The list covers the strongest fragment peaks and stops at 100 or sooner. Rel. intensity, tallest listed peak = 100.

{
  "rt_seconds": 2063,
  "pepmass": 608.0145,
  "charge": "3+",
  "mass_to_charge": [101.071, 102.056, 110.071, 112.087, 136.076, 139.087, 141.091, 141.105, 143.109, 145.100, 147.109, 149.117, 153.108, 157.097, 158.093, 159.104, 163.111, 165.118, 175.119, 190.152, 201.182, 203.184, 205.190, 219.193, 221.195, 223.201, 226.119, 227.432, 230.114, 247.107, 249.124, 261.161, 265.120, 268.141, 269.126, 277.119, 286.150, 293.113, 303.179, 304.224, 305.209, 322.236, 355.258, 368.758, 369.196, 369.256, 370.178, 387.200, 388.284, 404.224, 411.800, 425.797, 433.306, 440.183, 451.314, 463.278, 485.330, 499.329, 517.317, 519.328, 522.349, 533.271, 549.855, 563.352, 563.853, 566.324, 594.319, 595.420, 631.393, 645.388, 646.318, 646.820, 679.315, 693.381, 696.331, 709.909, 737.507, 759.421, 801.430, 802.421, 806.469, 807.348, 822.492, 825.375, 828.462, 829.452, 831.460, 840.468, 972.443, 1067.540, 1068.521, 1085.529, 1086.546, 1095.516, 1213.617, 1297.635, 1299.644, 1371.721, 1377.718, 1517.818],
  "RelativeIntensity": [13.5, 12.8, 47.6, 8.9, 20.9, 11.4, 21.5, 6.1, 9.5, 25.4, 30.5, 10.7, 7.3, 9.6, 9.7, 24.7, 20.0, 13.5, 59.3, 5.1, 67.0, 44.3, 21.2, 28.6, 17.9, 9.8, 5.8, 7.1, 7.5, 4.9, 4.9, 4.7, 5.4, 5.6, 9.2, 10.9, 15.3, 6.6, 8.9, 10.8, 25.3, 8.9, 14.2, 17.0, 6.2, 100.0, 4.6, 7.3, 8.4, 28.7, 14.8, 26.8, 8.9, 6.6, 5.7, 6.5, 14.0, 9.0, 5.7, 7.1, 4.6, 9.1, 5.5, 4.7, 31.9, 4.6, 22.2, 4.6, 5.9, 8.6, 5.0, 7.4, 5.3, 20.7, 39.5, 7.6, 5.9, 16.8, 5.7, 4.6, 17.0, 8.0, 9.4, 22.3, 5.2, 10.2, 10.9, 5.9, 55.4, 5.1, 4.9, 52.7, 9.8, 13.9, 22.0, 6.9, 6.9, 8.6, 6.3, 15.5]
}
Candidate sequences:
  [iTRAQ8plex]-K[iTRAQ8plex]IFEYETQR | 99%
Elemental formula: C69[13C]14H132N20[15N]2O23
Theoretical neutral mass: 1821.0246 Da
Mass error: -1.6 ppm
Share of listed intensity explained: 38%
Bonds covered: 8 of 8
Peaks accounted for: 175.119 y1 | 303.179 y2 | 404.224 y3 | 533.271 y4 | 696.331 y5 | 825.375 y6 | 972.443 y7 | 1085.529 y8 | 737.507 b1 | 369.256 b1²⁺ | 425.797 b2²⁺ | 499.329 b3²⁺ | 563.853 b4²⁺ | 645.388 b5²⁺ | 709.909 b6²⁺ | 158.093 y1-NH3 | 286.150 y2-NH3 | 387.200 y3-NH3 | 679.315 y5-NH3 | 807.348 y6-H2O | 440.183 int(FEY) | 101.071 imm(Q) | 102.056 imm(E) | 112.087 imm(R-NH3) | 136.076 imm(Y)

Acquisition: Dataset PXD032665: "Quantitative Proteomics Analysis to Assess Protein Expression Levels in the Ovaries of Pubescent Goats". Source species: Capra hircus. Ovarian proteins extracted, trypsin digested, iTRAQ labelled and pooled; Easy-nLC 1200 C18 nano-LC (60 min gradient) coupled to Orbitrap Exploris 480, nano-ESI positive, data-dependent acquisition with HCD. Recorded for this sample: strain: Anhui white goat; material: ovary; itraq mix: prepubertal and pubertal ovaries. The sample was digested using trypsin.